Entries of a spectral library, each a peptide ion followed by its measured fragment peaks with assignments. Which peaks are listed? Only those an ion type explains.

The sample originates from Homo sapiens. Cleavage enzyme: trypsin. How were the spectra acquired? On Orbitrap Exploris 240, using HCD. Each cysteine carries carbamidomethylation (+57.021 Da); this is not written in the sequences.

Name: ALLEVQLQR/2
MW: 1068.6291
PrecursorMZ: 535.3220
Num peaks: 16
157.134 100 a2
175.119 53 y1
185.128 74 b2
200.140 14 int. VQ-CO
215.139 19 int. LE-CO
228.136 15 int. VQ
243.134 26 int. LE
286.152 8 y2-NH3
298.212 15 b3
303.179 10 y2
416.260 20 y3
544.320 39 y4
643.388 68 y5
755.408 9 y6-NH3
772.433 86 y6
885.515 77 y7
Assignment confidence: 0.99

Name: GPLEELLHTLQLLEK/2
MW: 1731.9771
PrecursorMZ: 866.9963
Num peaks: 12
155.082 100 b2
258.145 84 y2-H2O
268.166 64 b3
276.156 69 y2
372.176 36 int. LEE
389.232 29 y3
639.342 34 b6
844.519 29 y7
857.987 52 precursor-H2O 2+
981.569 77 y8
1094.651 85 y9
1344.757 51 b12
Assignment confidence: 0.99